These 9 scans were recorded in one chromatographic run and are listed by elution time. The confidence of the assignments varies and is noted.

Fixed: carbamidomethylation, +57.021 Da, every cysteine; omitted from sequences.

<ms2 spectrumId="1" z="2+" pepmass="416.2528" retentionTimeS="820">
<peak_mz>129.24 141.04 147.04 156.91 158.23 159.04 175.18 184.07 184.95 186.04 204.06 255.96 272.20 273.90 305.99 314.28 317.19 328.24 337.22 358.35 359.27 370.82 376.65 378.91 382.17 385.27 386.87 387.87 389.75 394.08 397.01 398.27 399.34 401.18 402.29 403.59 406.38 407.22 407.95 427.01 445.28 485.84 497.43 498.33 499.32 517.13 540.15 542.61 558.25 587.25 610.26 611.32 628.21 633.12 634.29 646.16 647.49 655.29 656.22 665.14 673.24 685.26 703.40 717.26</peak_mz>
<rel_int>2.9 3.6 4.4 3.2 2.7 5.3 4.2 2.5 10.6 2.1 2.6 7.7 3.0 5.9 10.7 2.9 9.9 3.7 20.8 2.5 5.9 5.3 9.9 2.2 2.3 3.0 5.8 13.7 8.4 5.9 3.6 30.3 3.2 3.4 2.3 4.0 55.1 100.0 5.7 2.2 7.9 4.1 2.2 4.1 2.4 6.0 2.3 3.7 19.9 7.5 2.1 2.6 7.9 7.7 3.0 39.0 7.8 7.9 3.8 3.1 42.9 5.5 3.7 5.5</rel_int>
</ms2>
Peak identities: 147.04: y1+ +K | 204.06: y2+ +G | 317.19: y3+ +L | 445.28: y4+ +K | 558.25: y5+ +I | 673.24: y6+ +D | 337.22: y6++ | 387.87: y7++ +T | 159.04: b2+ +GT | 273.90: b3+ +D | 628.21: b6+ +IKL | 685.26: b7+ +G | 655.29: y6-H2O+ | 255.96: b3-H2O+ | 610.26: b6-H2O+ | 407.22: precursor-H2O++
Assignment: GTDIKLGK (highly likely)

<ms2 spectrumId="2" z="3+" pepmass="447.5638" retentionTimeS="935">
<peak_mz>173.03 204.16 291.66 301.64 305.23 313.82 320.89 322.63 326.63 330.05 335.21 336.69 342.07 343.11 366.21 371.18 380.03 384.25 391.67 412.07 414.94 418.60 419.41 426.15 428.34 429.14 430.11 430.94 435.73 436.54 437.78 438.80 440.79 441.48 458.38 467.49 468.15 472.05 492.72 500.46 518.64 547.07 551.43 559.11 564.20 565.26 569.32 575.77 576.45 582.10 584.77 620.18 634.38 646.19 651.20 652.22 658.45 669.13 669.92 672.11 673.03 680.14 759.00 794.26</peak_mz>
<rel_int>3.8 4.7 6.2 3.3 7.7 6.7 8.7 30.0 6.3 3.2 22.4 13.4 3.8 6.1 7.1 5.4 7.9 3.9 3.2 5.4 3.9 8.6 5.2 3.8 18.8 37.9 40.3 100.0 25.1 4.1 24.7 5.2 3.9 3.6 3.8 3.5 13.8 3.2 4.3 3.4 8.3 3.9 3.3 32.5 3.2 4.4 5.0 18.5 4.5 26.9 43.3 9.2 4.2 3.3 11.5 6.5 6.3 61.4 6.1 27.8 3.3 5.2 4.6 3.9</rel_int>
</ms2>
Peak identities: none made
Assignment: unidentified

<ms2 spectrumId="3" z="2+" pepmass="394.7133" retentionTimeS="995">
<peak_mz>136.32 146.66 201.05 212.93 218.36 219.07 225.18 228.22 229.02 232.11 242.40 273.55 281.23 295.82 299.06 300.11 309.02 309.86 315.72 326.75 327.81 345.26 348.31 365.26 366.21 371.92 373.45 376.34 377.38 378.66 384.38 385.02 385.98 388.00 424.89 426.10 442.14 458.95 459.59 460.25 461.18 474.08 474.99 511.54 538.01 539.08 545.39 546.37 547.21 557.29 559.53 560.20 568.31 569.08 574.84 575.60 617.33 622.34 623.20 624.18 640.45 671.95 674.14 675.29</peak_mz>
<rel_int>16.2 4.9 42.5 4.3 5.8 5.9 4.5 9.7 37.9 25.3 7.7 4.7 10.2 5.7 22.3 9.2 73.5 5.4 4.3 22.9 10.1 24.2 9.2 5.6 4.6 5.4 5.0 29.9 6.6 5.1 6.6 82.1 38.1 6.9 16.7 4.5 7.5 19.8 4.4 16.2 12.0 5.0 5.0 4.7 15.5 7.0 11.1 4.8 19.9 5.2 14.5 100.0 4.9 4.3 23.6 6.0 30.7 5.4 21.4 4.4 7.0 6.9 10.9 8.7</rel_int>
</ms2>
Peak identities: none made
Assignment: no peptide assigned

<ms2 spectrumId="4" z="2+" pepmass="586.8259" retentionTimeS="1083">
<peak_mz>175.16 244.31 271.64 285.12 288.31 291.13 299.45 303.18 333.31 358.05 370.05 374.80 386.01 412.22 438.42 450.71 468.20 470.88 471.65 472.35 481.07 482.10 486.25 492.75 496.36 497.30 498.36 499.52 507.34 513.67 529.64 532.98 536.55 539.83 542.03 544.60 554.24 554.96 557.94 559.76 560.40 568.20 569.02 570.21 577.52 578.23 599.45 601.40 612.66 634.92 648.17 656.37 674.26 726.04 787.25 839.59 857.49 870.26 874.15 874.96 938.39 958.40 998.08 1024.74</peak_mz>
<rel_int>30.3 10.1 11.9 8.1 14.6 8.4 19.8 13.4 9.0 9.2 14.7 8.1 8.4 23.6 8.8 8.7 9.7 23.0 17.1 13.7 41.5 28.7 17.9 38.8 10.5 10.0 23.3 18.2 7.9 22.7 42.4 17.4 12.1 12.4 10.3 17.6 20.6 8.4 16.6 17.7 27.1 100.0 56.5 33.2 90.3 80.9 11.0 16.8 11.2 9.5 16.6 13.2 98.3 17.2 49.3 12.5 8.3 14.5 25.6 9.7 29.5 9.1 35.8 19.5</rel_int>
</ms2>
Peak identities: 175.16: y1+ +R | 303.18: y2+ +Q | 560.40: y5+ +GSL | 674.26: y6+ +N | 787.25: y7+ +I | 386.01: b4+ | 870.26: b9+ | 285.12: y2-H2O+ | 486.25: y4-NH3+ | 656.37: y6-H2O+ | 577.52: precursor-H2O++
Assignment: LGQSINGSLQR (more likely than not)

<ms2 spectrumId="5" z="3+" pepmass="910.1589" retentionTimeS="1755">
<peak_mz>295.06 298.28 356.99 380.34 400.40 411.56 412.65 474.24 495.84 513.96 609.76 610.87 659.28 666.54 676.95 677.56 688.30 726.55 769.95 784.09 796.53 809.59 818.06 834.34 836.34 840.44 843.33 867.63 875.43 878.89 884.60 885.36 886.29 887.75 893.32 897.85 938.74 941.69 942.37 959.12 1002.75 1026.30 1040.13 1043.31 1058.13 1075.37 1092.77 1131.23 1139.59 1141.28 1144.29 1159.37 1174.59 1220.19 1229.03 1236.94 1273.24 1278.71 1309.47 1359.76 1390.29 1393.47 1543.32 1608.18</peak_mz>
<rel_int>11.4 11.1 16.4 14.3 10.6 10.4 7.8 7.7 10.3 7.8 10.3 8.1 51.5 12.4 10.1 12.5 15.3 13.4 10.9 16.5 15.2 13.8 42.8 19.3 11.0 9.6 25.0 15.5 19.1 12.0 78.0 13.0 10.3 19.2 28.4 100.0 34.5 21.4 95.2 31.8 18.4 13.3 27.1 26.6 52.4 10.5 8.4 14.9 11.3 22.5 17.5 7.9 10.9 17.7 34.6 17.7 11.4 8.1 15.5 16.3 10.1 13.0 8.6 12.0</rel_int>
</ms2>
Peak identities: 659.28: y6+ | 1043.31: y10+ | 1144.29: y11+ +T | 836.34: y16++ | 1229.03: y25++ | 1278.71: y26++ +V | 959.12: b11+ | 1058.13: b12+ +V | 1159.37: b13+ +T | 1273.24: b14+ +N | 843.33: b18++ | 834.34: b18-H2O++ | 942.37: y9+ or b20++ | 1026.30: y10-NH3+ or b22-H2O++
Assignment: ATVSAGNSATVVTNPTITTPSVPTVTNK (highly likely)

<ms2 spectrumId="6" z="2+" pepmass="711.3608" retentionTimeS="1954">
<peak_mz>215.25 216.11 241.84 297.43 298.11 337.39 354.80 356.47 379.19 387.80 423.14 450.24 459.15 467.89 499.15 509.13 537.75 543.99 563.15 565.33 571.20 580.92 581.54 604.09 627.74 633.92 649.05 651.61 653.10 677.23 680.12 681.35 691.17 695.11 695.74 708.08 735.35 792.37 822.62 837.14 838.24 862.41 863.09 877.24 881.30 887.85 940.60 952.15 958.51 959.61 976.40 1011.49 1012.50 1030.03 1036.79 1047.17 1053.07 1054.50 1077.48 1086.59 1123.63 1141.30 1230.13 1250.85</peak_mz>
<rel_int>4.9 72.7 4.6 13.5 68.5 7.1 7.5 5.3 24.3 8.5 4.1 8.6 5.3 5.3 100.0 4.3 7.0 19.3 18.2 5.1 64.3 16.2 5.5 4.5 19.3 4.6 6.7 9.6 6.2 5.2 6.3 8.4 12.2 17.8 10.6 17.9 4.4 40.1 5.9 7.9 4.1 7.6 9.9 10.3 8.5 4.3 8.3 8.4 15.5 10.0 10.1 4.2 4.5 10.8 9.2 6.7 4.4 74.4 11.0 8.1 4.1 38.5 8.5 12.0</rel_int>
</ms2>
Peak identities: none made
Assignment: no confident match

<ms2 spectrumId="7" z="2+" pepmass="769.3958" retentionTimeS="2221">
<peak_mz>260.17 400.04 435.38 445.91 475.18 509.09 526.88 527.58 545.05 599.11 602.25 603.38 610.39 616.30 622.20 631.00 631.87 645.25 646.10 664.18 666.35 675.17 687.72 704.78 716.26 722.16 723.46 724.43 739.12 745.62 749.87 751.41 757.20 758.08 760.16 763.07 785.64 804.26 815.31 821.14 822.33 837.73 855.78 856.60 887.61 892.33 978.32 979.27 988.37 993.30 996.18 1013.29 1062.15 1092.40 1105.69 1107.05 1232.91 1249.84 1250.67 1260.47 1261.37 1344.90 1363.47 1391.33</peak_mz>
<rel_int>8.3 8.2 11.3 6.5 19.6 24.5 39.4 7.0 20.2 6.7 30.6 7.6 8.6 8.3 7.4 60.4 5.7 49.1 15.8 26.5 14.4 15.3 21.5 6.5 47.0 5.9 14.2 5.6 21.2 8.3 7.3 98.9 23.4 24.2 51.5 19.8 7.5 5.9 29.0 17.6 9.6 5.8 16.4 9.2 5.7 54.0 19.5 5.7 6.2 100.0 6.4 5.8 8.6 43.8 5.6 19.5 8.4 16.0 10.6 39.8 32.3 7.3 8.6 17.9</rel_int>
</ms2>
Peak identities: 664.18: y5+ | 892.33: y7+ +EV | 993.30: y8+ +T | 1092.40: y9+ +V | 675.17: y12++ +VGT | 545.05: b6+ | 988.37: b10+ | 1363.47: b13+ +DFL | 666.35: y12-H2O++ | 757.20: b8-H2O+ | 760.16: precursor-H2O++
Assignment: STVGTVTEVNDFLR (highly likely)

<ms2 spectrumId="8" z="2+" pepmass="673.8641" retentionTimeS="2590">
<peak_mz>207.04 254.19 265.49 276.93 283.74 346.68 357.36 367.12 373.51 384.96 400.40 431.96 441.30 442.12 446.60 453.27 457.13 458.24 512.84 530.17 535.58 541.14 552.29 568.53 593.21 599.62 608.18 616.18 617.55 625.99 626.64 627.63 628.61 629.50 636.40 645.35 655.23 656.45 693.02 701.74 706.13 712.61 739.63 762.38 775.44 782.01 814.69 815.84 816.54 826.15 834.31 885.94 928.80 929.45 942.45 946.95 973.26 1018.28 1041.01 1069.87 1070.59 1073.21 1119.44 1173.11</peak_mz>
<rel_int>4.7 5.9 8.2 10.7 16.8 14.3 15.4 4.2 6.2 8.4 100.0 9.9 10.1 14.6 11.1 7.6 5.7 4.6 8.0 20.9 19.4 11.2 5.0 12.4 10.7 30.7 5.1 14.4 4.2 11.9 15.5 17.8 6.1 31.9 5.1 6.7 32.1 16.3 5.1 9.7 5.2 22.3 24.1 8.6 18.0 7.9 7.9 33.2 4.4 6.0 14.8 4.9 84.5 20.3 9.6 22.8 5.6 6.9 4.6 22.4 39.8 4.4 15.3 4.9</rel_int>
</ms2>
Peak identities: 400.40: y4+ | 626.64: y6+ +LI | 739.63: y7+ +L | 1070.59: y10+ +PFS | 608.18: b5+ | 834.31: b7+ +LL | 816.54: b7-H2O+
Assignment: EM[Oxidation]PFSLLIPAGR (highly likely)

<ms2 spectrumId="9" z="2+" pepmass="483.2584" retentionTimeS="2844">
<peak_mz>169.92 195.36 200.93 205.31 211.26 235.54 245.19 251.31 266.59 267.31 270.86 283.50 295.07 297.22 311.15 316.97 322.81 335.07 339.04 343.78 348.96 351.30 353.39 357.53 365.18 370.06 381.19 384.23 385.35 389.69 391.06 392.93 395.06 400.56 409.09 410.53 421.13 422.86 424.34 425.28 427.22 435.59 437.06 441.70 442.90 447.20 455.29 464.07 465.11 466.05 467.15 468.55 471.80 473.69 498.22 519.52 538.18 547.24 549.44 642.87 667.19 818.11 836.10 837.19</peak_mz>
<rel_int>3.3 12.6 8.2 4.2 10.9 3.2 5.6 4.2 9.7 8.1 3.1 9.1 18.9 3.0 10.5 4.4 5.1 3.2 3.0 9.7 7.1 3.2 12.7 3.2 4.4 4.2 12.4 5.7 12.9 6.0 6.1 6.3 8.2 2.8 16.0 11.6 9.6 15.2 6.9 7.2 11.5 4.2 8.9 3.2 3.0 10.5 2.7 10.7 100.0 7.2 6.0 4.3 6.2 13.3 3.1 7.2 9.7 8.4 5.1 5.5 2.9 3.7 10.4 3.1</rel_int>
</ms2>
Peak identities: none made
Assignment: unassigned

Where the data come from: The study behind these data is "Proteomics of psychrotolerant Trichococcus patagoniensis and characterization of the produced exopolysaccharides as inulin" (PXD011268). Sample organism: Trichococcus patagoniensis. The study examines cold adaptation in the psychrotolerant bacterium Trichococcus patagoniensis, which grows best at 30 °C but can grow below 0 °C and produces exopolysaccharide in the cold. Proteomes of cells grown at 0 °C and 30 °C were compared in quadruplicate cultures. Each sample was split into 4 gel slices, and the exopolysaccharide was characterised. Experimental condition: strain: DSM 18806T; material: cells; treatment: growth at 0 °C; extract: French press lysate, in-gel tryptic digest; fraction: gel slice a. enzyme=trypsin. The fragmentation method was CID, and the measurements were made on LTQ Orbitrap. Fragments were measured at unit resolution, so match them within 0.5 m/z.